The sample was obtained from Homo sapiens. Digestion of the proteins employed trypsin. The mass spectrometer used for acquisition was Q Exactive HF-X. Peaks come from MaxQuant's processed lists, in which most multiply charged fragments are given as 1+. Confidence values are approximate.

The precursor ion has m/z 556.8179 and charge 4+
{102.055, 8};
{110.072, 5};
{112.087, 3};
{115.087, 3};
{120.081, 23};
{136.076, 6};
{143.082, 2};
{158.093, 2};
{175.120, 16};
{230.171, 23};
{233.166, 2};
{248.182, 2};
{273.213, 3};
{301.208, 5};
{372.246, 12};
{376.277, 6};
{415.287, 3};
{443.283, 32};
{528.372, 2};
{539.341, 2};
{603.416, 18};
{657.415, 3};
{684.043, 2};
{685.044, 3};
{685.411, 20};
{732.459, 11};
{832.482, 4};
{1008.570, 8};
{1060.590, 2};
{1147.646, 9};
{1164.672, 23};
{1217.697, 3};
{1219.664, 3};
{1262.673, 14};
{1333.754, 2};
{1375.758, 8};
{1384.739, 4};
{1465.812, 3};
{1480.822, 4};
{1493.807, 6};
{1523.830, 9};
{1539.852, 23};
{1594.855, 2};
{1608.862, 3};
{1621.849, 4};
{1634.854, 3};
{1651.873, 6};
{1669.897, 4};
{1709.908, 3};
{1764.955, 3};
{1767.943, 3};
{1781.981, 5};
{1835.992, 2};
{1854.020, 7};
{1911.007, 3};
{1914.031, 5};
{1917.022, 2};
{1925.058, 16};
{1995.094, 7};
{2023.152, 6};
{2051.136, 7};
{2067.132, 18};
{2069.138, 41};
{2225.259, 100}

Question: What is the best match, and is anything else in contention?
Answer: [+229.1629]-AAALEFLN[+0.9840]RFEEAK[+229.1629]R 0.99

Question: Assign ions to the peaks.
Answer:
| m/z | ion |
|---|---|
| 102.055 | immonium E |
| 112.087 | immonium R-NH3 |
| 115.087 | int(AA-CO) |
| 120.081 | immonium F |
| 143.082 | int(AA) |
| 158.093 | y1-NH3 |
| 175.120 | y1 |
| 230.171 | cleaved tag |
| 273.213 | a1 |
| 301.208 | b1 |
| 372.246 | b2 |
| 415.287 | a3 |
| 443.283 | b3 |
| 603.416 | y3 |
| 657.415 | a5 |
| 685.411 | b5 |
| 732.459 | y4 |
| 832.482 | b6 |
| 1008.570 | y6 |
| 1060.590 | b8 |
| 1147.646 | y7-NH3 |
| 1164.672 | y7 |
| 1262.673 | y8-NH3 |
| 1375.758 | y9-NH3 |
| 1539.852 | y10 |
| 1621.849 | b12 |
| 1651.873 | y11-NH3 |
| 1764.955 | y12-NH3 |
| 1781.981 | y12 |
| 1835.992 | y13-NH3 |

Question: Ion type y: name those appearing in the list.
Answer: y1, y3, y4, y6, y7, y10 and y12.

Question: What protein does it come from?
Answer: Stress-induced-phosphoprotein 1 (STIP1, P31948), residues 79 to 93.